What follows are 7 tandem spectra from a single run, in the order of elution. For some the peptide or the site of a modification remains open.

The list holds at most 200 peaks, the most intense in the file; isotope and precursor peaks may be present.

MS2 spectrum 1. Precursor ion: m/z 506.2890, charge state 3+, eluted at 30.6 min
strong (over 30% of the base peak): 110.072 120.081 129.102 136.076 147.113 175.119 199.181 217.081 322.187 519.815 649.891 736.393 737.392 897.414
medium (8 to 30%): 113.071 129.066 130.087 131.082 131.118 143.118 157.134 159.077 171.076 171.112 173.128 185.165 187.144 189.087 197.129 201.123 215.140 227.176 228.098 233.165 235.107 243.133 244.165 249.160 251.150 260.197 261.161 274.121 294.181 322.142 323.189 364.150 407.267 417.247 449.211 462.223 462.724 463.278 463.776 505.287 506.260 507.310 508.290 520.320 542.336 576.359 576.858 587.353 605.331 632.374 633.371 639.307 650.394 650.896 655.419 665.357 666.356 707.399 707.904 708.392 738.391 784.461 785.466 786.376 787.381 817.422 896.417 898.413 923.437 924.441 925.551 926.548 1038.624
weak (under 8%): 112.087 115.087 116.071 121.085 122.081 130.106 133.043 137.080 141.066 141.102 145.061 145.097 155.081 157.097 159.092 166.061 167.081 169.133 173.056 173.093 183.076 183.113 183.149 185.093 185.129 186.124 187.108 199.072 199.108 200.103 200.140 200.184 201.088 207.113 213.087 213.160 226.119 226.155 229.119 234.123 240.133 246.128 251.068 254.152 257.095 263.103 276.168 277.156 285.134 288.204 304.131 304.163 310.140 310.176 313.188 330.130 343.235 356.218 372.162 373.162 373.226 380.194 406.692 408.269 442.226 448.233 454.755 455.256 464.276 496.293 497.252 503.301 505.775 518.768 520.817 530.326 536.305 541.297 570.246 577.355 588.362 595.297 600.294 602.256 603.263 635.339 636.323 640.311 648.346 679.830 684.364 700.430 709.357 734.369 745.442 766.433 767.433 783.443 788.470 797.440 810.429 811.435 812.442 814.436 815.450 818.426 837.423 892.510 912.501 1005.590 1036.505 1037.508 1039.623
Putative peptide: TDFILHRPQLFK via the M+2 peak (confidence 99%)
Theoretical neutral mass: 1513.8405 Da
Explained intensity: 31%
Cleavages seen: 10 of 11
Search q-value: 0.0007
Order not fixed by the main ion series: P8-Q9
Interpreted peaks:
110.07 → immonium H
112.09 → immonium R-NH3
120.08 → immonium F
121.09 → immonium F M+1
129.10 → y1-H2O
130.09 → y1-NH3
130.11 → y1-H2O M+1
147.11 → y1
189.09 → a2
199.07 → b2-H2O
217.08 → b2
277.16 → y2-NH3
294.18 → y2
364.15 → b3
407.27 → y3
408.27 → y3 M+1
454.76 → y7-NH3++
455.26 → y7-NH3++ M+1
463.28 → y7++
463.78 → y7++ M+1
464.28 → y7++ M+2
519.82 → y8++
520.32 → y8++ M+1
520.82 → y8++ M+2
576.36 → y9++
576.86 → y9++ M+1
577.36 → y9++ M+2
632.37 → y5
649.89 → y10++
650.39 → y10++ M+1
650.90 → y10++ M+2
707.40 → y11++
707.90 → y11++ M+1
709.36 → b6-H2O
788.47 → y6
925.55 → y7
926.55 → y7 M+1
1038.62 → y8
1039.62 → y8 M+1

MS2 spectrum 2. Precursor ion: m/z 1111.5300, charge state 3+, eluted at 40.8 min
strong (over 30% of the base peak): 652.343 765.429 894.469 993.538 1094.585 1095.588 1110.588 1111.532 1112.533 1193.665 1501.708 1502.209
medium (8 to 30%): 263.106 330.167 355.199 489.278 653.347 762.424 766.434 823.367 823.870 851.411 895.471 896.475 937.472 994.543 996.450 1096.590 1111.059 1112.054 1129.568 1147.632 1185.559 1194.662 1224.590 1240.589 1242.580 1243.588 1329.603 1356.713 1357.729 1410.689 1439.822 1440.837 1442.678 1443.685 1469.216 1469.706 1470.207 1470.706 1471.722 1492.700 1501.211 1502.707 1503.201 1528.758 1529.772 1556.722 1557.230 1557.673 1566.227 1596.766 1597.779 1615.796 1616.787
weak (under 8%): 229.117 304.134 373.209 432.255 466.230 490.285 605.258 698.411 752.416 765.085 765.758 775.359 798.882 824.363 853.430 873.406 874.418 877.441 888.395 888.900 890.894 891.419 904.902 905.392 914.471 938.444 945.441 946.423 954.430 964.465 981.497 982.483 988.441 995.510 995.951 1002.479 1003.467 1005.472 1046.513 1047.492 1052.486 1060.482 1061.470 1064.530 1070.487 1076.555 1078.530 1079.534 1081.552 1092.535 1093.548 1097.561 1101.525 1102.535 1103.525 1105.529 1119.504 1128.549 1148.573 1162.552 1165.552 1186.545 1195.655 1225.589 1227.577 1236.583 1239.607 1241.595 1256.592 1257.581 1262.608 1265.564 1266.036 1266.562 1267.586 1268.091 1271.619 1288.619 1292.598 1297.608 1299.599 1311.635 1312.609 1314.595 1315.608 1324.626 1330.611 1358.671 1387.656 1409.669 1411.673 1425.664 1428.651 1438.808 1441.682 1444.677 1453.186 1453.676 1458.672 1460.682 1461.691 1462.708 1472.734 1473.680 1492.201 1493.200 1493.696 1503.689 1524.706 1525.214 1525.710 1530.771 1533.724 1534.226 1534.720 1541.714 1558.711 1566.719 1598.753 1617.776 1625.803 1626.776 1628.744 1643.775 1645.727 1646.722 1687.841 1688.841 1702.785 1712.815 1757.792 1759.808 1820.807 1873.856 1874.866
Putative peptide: TVEPSGLLFHTQ(deam)M(ox)GGGSSGDYVTVELYGGSLR via the M+1 peak (confidence 65%); else TVEPSGLLFHTQM(ox)GGGSSGDYVTVELYGGSLR via the M+2 peak (confidence 20%)
Interpreted peaks for the first candidate:
229.12 → int. VE
330.17 → b3
355.20 → int. PSGL
432.26 → y4
489.28 → y5
490.29 → y5 M+1
652.34 → y6
653.35 → y6 M+1
765.43 → y7
766.43 → y7 M+1
877.44 → y8-NH3
894.47 → y8
895.47 → y8 M+1
896.48 → y8 M+2
988.44 → b20++
993.54 → y9
994.54 → y9 M+1
1061.47 → b21-NH3++
1081.55 → b10
1094.59 → y10
1095.59 → y10 M+1
1096.59 → y10 M+2
1105.53 → precursor-NH3+++
1119.50 → b22++
1193.67 → y11
1194.66 → y11 M+1
1195.66 → y11 M+2
1324.63 → y25++
1356.71 → y12
1409.67 → y27++
1441.68 → b13-NH3
1442.68 → b13-NH3 M+1
1443.69 → b13-NH3 M+2
1444.68 → b13-NH3 M+3
1453.19 → y28++
1453.68 → y28++ M+1
1458.67 → b13
1528.76 → y14
1529.77 → y14 M+1
1530.77 → y14 M+2
1566.23 → y30++
1566.72 → y30++ M+1
1598.75 → y15-NH3
1615.80 → y15
1616.79 → y15 M+1

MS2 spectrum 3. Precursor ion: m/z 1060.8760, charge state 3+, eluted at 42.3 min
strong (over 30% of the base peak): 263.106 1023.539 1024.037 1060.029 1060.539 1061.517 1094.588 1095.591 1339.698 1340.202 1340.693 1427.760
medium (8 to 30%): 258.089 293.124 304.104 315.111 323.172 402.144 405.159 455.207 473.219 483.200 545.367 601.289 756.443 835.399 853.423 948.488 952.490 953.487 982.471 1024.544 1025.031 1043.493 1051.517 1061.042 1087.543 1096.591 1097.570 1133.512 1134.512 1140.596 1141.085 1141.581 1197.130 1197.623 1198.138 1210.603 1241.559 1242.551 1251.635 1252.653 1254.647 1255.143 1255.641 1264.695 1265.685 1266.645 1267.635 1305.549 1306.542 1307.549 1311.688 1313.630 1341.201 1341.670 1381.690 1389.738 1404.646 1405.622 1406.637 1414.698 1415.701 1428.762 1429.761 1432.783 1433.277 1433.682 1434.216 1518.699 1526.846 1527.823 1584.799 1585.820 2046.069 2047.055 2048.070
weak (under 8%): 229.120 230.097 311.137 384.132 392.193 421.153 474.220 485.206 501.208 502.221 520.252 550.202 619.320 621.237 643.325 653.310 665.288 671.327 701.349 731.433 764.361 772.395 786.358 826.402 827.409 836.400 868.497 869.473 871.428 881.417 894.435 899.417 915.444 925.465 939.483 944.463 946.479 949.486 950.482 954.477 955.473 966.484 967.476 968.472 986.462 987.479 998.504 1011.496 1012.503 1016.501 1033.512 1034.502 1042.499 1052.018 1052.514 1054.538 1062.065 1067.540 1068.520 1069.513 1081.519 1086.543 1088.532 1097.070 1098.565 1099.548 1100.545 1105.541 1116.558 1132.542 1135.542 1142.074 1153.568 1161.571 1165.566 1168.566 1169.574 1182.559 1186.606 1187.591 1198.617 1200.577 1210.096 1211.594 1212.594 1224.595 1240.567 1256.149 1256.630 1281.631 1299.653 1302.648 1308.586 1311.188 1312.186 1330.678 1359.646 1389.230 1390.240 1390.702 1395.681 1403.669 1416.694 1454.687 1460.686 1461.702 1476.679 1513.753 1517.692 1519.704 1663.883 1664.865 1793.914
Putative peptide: GPC(cam)SVGLDISFPGVEHVYGIPEHADTLALK via the M+2 peak (confidence 99%)
Theoretical neutral mass: 3177.5805 Da
Explained intensity: 39%
Cleavages seen: 17 of 29
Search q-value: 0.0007
Order not fixed by the main ion series: G1-C3, P12-E15, G19-I20, P21-E22, A24-D25, T26-K30
Interpreted peaks:
229.12 → int. LD
230.10 → int. PC(cam)-CO
258.09 → int. PC(cam)
315.11 → b3
384.13 → b4-H2O
402.14 → b4
473.22 → a5
474.22 → a5 M+1
483.20 → b5-H2O
501.21 → b5
520.25 → int. PGVEH
545.37 → y5
619.32 → int. PGVEHV
643.33 → a7
653.31 → b7-H2O
671.33 → b7
731.43 → y7
786.36 → b8
868.50 → y8
881.42 → b9-H2O
986.46 → b10
1023.54 → y19++
1024.04 → y19++ M+1
1024.54 → y19++ M+2
1054.54 → precursor-NH3+++
1094.59 → y10
1095.59 → y10 M+1
1096.59 → y10 M+2
1097.07 → y20++
1097.57 → y20++ M+1
1140.60 → y21++
1197.13 → y22++
1197.62 → y22++ M+1
1224.60 → b23++
1254.65 → y23++
1255.14 → y23++ M+1
1255.64 → y23++ M+2
1256.15 → y23++ M+3
1264.70 → y12
1311.19 → y24++
1311.69 → y24++ M+1
1312.19 → y24++ M+2
1330.68 → y25-H2O++
1339.70 → y25++
1340.20 → y25++ M+1
1340.69 → y25++ M+2
1341.20 → y25++ M+3
1389.23 → y26++
1389.74 → y26++ M+1
1390.24 → y26++ M+2
1415.70 → b27-H2O++
1427.76 → y13
1428.76 → y13 M+1
1429.76 → y13 M+2
1526.85 → y14
1663.88 → y15
2046.07 → y19

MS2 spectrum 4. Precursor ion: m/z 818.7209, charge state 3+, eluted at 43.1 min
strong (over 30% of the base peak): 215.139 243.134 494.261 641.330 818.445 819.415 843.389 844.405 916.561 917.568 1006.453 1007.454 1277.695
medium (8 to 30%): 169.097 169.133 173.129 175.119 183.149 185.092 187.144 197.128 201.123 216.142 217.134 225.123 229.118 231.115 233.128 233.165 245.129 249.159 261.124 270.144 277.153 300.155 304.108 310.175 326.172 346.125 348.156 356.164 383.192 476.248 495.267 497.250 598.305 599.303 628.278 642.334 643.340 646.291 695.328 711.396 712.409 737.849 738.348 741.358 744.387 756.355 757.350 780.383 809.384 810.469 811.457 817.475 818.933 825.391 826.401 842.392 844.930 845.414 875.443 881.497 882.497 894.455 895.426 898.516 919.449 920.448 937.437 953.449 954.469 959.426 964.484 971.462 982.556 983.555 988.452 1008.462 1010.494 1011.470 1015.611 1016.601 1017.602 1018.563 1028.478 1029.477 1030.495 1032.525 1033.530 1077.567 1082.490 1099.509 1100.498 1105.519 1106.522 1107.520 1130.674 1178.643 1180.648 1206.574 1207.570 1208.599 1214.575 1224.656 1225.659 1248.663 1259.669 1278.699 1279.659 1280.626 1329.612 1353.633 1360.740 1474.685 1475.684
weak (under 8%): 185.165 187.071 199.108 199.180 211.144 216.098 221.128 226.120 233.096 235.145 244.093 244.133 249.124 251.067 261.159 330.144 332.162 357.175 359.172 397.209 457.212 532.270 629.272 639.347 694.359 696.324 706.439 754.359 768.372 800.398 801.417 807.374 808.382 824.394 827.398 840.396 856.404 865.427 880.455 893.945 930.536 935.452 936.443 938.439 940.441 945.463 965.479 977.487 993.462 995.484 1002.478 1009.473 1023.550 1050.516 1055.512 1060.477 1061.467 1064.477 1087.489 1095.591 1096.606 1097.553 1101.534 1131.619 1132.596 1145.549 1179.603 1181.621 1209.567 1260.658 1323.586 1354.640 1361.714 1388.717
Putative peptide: EIMTNGPVEGAFTVYSDFPSYK via the M+2 peak (confidence 99%)
Theoretical neutral mass: 2451.1304 Da
Explained intensity: 36%
Cleavages seen: 14 of 21
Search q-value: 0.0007
Order not fixed by the main ion series: E1-I2, M3-G6, P7-E9, Y21-K22
Interpreted peaks:
199.11 → y3++
215.14 → a2
216.14 → a2 M+1
225.12 → b2-H2O
243.13 → b2
310.18 → y2
326.17 → int. PVE
330.14 → int. PSY-H2O
332.16 → int. FPS
348.16 → int. PSY
356.16 → b3-H2O
357.18 → int. VEGA
383.19 → int. GPVE
397.21 → y3
457.21 → b4-H2O
476.25 → y4-H2O
494.26 → y4
495.27 → y4 M+1
628.28 → b6-H2O
641.33 → y5
642.33 → y5 M+1
643.34 → y5 M+2
646.29 → b6
738.35 → y6-H2O
741.36 → y13++
756.36 → y6
824.39 → b8-H2O
825.39 → b8-NH3
826.40 → b8-NH3 M+1
827.40 → b8-NH3 M+2
843.39 → y7
895.43 → y16-NH3++
953.45 → b9-H2O
971.46 → b9
988.45 → y8-H2O
1006.45 → y8
1007.45 → y8 M+1
1008.46 → y8 M+2
1009.47 → y8 M+3
1028.48 → b10
1029.48 → b10 M+1
1082.49 → b11-NH3
1099.51 → b11
1105.52 → y9
1106.52 → y9 M+1
1107.52 → y9 M+2
1206.57 → y10
1207.57 → y10 M+1
1329.61 → b13-H2O
1353.63 → y11
1354.64 → y11 M+1

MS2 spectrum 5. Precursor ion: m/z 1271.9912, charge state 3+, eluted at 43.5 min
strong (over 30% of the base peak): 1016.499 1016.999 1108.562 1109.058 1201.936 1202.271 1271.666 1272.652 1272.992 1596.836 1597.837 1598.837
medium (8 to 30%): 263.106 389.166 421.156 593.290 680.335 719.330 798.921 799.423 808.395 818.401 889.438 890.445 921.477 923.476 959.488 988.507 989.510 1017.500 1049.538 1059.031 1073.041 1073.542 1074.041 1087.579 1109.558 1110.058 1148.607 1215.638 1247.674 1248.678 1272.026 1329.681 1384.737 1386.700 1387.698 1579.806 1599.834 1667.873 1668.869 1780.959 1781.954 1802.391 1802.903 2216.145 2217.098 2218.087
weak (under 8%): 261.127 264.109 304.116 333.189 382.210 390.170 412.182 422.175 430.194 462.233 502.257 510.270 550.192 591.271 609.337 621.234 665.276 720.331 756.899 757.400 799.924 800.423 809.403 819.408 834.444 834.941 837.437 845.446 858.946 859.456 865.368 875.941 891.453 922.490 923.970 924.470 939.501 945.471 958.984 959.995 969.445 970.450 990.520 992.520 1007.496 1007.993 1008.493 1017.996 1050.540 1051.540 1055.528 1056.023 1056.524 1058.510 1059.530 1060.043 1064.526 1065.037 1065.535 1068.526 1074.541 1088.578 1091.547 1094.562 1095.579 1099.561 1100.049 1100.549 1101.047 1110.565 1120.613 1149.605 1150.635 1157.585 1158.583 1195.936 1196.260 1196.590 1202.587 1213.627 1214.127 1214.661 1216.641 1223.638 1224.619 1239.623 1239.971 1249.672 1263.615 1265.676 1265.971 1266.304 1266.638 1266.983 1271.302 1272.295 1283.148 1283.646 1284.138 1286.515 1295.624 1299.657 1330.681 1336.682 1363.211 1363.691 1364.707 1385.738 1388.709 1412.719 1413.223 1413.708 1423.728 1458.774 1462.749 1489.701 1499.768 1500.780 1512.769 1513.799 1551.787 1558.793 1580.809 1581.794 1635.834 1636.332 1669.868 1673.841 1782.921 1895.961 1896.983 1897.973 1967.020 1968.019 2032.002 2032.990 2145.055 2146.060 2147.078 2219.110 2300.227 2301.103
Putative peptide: DLNSLHQLQVVHQGFEADLAPLGNQVVAVQEEASR via the M+2 peak (confidence 99%)
Theoretical neutral mass: 3810.9289 Da
Explained intensity: 62%
Cleavages seen: 27 of 34
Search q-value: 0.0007
Order not fixed by the main ion series: D1-S4, L5-H6, G14-F15, A33-R35
Interpreted peaks:
333.19 → y3
382.21 → int. PLGN
412.18 → b4-H2O
430.19 → b4
462.23 → y4
510.27 → int. PLGNQ
591.27 → y5
609.34 → int. PLGNQV
680.34 → b6
719.33 → y6
720.33 → y6 M+1
756.90 → b13++
757.40 → b13++ M+1
798.92 → y15++
799.42 → y15++ M+1
799.92 → y15++ M+2
800.42 → y15++ M+3
808.40 → b7
809.40 → b7 M+1
818.40 → y7
819.41 → y7 M+1
834.44 → y16++
834.94 → y16++ M+1
858.95 → b15++
889.44 → y8
890.45 → y8 M+1
891.45 → y8 M+2
921.48 → b8
923.48 → b16++
923.97 → b16++ M+1
924.47 → b16++ M+2
939.50 → y18-H2O++
958.98 → b17++
959.49 → b17++ M+1
960.00 → b17++ M+2
988.51 → y9
989.51 → y9 M+1
990.52 → y9 M+2
1007.50 → b18-H2O++
1007.99 → b18-H2O++ M+1
1008.49 → b18-H2O++ M+2
1016.50 → b18++
1017.00 → b18++ M+1
1017.50 → b18++ M+2
1018.00 → b18++ M+3
1049.54 → b9
1050.54 → b9 M+1
1051.54 → b9 M+2
1064.53 → b19-NH3++
1073.04 → b19++
1073.54 → b19++ M+1
1074.04 → b19++ M+2
1074.54 → b19++ M+3
1087.58 → y10
1088.58 → y10 M+1
1099.56 → b20-H2O++
1100.05 → b20-NH3++
1100.55 → b20-NH3++ M+1
1101.05 → b20-NH3++ M+2
1108.56 → b20++
1109.06 → b20++ M+1
1109.56 → b20++ M+2
1110.06 → b20++ M+3
1120.61 → a10
1148.61 → b10
1149.61 → b10 M+1
1213.63 → b22++
1214.13 → b22++ M+1
1215.64 → y11
1216.64 → y11 M+1
1247.67 → b11
1248.68 → b11 M+1
1249.67 → b11 M+2
1283.15 → y24++
1283.65 → y24++ M+1
1284.14 → y24++ M+2
1329.68 → y12
1330.68 → y12 M+1
1384.74 → b12
1385.74 → b12 M+1
1386.70 → y13
1387.70 → y13 M+1
1388.71 → y13 M+2
1412.72 → b26++
1413.22 → b26++ M+1
1499.77 → y14
1500.78 → y14 M+1
1579.81 → y15-NH3
1580.81 → y15-NH3 M+1
1596.84 → y15
1597.84 → y15 M+1
1598.84 → y15 M+2
1599.83 → y15 M+3
1667.87 → y16
1668.87 → y16 M+1
1669.87 → y16 M+2
1780.96 → y17
1781.95 → y17 M+1
1967.02 → y19
1968.02 → y19 M+1
2032.00 → b18
2032.99 → b18 M+1
2145.06 → b19
2146.06 → b19 M+1
2147.08 → b19 M+2

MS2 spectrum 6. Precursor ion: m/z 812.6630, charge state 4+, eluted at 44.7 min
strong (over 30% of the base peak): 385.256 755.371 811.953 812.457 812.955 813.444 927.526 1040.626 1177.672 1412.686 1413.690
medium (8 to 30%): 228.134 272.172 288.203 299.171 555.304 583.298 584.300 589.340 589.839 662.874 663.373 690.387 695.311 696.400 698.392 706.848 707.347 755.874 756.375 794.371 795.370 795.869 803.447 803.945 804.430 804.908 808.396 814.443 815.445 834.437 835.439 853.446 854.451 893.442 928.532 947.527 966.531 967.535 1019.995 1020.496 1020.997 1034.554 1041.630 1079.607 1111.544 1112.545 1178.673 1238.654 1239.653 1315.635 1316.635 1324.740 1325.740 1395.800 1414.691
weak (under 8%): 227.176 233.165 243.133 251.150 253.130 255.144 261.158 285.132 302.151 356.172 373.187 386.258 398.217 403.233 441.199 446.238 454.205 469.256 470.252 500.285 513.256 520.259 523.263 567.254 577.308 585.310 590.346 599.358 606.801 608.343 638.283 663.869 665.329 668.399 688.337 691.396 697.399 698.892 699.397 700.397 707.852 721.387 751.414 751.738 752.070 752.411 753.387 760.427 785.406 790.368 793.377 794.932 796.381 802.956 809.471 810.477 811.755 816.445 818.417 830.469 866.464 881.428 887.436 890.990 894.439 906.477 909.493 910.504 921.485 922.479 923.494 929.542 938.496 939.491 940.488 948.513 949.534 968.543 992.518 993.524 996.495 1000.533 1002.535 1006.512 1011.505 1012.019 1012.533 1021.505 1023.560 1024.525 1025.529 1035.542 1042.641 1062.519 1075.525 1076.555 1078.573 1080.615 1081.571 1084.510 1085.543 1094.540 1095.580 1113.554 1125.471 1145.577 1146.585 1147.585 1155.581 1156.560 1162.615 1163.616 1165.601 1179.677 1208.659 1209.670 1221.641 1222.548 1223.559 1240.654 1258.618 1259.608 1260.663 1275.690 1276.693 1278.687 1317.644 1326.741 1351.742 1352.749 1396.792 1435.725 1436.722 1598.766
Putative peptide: KGYEVLYLIEPVDEYC(cam)IQSLPEFEGKK via the M+1 peak (confidence 90%)
Theoretical neutral mass: 3245.6206 Da
Explained intensity: 14%
Cleavages seen: 12 of 26
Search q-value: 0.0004
Order not fixed by the main ion series: K1-L6, P11-Y15, P21-E22, F23-K27
Interpreted peaks:
608.34 → y5
690.39 → b6
691.40 → b6 M+1
834.44 → y7
835.44 → y7 M+1
853.45 → b7
854.45 → b7 M+1
947.53 → y8
948.51 → b8-H2O
966.53 → b8
967.54 → b8 M+1
968.54 → b8 M+2
1020.00 → y17++
1020.50 → y17++ M+1
1021.00 → y17++ M+2
1021.51 → y17++ M+3
1034.55 → y9
1079.61 → b9
1080.62 → b9 M+1
1084.51 → y18++
1145.58 → y10-NH3
1146.59 → y10-NH3 M+1
1147.59 → y10-NH3 M+2
1162.62 → y10
1163.62 → y10 M+1
1208.66 → b10
1209.67 → b10 M+1
1275.69 → y11
1276.69 → y11 M+1
1435.73 → y12
1436.72 → y12 M+1

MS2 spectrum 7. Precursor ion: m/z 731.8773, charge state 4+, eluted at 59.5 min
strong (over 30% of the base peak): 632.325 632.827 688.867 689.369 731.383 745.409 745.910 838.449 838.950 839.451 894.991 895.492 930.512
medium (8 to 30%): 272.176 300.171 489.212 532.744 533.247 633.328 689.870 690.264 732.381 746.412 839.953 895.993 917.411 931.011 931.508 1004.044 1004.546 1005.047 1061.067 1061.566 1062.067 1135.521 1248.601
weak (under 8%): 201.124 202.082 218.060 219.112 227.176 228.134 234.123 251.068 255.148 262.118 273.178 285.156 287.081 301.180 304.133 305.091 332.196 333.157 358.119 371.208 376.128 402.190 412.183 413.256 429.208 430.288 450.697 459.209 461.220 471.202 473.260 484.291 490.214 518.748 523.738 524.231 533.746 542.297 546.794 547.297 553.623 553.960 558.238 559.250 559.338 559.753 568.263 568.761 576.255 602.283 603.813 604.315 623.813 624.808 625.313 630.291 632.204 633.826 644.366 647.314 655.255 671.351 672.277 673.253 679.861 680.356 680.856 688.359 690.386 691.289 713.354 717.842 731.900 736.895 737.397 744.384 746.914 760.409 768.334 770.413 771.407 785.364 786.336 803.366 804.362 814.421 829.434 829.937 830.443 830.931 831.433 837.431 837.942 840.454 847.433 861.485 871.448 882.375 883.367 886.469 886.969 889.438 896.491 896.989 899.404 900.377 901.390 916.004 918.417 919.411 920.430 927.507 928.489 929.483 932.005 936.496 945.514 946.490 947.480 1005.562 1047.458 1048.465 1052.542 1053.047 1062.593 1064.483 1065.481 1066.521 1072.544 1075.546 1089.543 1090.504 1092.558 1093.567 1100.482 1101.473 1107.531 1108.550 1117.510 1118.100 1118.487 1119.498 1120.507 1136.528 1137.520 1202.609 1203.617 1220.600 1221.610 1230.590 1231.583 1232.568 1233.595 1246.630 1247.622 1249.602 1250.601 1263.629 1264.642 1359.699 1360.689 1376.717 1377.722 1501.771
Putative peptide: C(cam)GSAISNLNFAIWILGNFGTVEEVRR via the M+1 peak (confidence 99%)
Theoretical neutral mass: 2922.4810 Da
Explained intensity: 81%
Cleavages seen: 16 of 25
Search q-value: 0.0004
Order not fixed by the main ion series: C1-G2, S6-L8, G19-E23, V24-R26
Interpreted peaks:
201.12 → int. IS
202.08 → int. SN
218.06 → b2
219.11 → int. FA
227.18 → int. IL
228.13 → int. NL
234.12 → int. NF-CO
262.12 → int. NF
272.18 → int. IW-CO
273.18 → int. IW-CO M+1
285.16 → int. LGN
287.08 → b3-H2O
300.17 → int. IW
305.09 → b3
332.20 → int. FAI
333.16 → int. NFA
358.12 → b4-H2O
371.21 → int. AIW
376.13 → b4
413.26 → int. IWI
429.21 → int. SNLN
430.29 → y3
459.21 → int. TVEE
461.22 → a5
471.20 → b5-H2O
473.26 → y8++
484.29 → int. AIWI
489.21 → b5
490.21 → b5 M+1
546.79 → y9++
547.30 → y9++ M+1
558.24 → b6-H2O
603.81 → y10++
604.32 → y10++ M+1
623.81 → y11-NH3++
632.33 → y11++
632.83 → y11++ M+1
633.33 → y11++ M+2
633.83 → y11++ M+3
671.35 → y5-NH3
672.28 → b7-H2O
679.86 → y12-H2O++
680.36 → y12-NH3++
680.86 → y12-NH3++ M+1
688.87 → y12++
689.37 → y12++ M+1
689.87 → y12++ M+2
736.90 → y13-NH3++
737.40 → y13-NH3++ M+1
745.41 → y13++
745.91 → y13++ M+1
746.41 → y13++ M+2
746.91 → y13++ M+3
770.41 → y6-NH3
785.36 → b8-H2O
786.34 → b8-NH3
803.37 → b8
804.36 → b8 M+1
829.94 → y14-NH3++
830.44 → y14-NH3++ M+1
838.45 → y14++
838.95 → y14++ M+1
839.45 → y14++ M+2
839.95 → y14++ M+3
886.47 → y15-NH3++
886.97 → y15-NH3++ M+1
894.99 → y15++
895.49 → y15++ M+1
895.99 → y15++ M+2
896.49 → y15++ M+3
899.40 → b9-H2O
917.41 → b9
918.42 → b9 M+1
927.51 → y8-H2O
928.49 → y8-NH3
930.51 → y16++
931.01 → y16++ M+1
931.51 → y16++ M+2
932.01 → y16++ M+3
945.51 → y8
1004.04 → y17++
1004.55 → y17++ M+1
1005.05 → y17++ M+2
1047.46 → b10-NH3
1048.47 → b10-NH3 M+1
1052.54 → y18-NH3++
1053.05 → y18-NH3++ M+1
1061.07 → y18++
1061.57 → y18++ M+1
1062.07 → y18++ M+2
1064.48 → b10
1065.48 → b10 M+1
1075.55 → y9-NH3
1107.53 → a11
1117.51 → b11-H2O
1118.49 → b11-NH3
1119.50 → b11-NH3 M+1
1120.51 → b11-NH3 M+2
1135.52 → b11
1136.53 → b11 M+1
1220.60 → a12
1221.61 → a12 M+1
1230.59 → b12-H2O
1231.58 → b12-NH3
1248.60 → b12
1249.60 → b12 M+1
1250.60 → b12 M+2
1359.70 → y12-NH3
1376.72 → y12
1377.72 → y12 M+1

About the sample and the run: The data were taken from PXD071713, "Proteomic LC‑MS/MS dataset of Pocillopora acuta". The biological material was derived from Pocillopora acuta. Sample details: material: whole larvae (pool of 10); time: stage 4 settler. The protein sample was treated with trypsin for digestion. Instrument: Q Exactive HF, HCD.